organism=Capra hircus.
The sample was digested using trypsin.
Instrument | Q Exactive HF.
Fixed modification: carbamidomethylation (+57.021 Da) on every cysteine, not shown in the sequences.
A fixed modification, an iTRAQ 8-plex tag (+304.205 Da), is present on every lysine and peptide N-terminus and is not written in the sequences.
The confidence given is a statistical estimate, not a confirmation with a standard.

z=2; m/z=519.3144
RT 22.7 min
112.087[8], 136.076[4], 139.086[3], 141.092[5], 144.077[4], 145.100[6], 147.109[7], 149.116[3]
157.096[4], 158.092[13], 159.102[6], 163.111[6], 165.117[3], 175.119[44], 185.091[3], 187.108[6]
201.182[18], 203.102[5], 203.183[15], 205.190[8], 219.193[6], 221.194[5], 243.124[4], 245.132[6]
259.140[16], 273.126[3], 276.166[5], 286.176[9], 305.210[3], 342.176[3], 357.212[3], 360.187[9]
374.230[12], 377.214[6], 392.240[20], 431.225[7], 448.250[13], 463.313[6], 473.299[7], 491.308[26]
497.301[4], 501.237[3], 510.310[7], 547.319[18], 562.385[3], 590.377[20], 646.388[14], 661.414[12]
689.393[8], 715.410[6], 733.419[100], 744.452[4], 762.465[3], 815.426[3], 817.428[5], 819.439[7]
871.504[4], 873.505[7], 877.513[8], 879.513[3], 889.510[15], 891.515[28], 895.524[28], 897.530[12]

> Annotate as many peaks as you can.
y1 = 175.119; y2 = 276.166; y3 = 377.214; y4 = 448.250; y5 = 547.319; y6 = 646.388; b1 = 392.240; b2 = 491.308; b3 = 590.377; b4 = 661.414; b5 = 762.465; y1-NH3 = 158.092; y2-NH3 = 259.140; y3-NH3 = 360.187; y4-NH3 = 431.225; b2-H2O = 473.299; b5-H2O = 744.452; a2 = 463.313; a3 = 562.385; precursor-H2O 2+ = 510.310; Imm-R-NH3 = 112.087; intact tag = 305.210

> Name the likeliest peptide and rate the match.
SVVATTR
ID confidence: near certain
Not ruled out: -

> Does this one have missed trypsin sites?
None were missed.

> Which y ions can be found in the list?
y1, y2, y3, y4, y5 and y6.